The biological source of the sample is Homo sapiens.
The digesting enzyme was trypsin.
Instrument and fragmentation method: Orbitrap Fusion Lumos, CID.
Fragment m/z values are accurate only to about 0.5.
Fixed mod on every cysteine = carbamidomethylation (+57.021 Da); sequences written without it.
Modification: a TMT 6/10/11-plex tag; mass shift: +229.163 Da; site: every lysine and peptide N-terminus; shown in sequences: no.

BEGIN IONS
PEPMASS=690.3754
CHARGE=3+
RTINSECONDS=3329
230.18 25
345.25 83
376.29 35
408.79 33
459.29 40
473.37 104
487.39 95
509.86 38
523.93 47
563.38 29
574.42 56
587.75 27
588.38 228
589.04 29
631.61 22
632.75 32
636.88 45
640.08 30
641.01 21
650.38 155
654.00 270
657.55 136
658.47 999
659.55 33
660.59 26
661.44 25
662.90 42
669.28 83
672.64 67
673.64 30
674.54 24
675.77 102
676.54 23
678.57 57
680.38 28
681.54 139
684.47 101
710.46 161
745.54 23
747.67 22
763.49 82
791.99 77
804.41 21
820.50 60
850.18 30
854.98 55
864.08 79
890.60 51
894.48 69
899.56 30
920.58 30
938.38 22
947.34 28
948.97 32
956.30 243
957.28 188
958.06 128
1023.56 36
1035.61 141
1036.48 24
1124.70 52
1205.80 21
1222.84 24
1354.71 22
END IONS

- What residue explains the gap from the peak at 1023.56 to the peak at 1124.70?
  The observed gap, 101.14, agrees with the residue mass of threonine (T), 101.05.

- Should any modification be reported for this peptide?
  Nope.

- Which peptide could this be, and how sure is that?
  KQTETEMLYGSAPR [very strong, 99%]

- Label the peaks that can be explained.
  408.79 b3²⁺ | 473.37 b4²⁺ | 487.39 y5 | 523.93 b5²⁺ | 588.38 b6²⁺ | 650.38 y6 | 654.00 b7²⁺ | 669.28 y12-H2O²⁺ or y12-NH3²⁺ | 684.47 p-H2O³⁺ | 710.46 b8²⁺ | 763.49 y7 | 791.99 b9²⁺ | 820.50 b10²⁺ | 864.08 b11²⁺ | 894.48 y8 | 899.56 b12²⁺ | 1023.56 y9 | 1124.70 y10 | 1354.71 y12

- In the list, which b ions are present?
  b3, b4, b5, b6, b7, b8, b9, b10, b11 and b12.

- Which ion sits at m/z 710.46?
  The ion at m/z 710.46 is b8²⁺, corresponding to the first 8 residues (KQTETEML), charge 2+.

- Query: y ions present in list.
  y5, y6, y7, y8, y9, y10 and y12.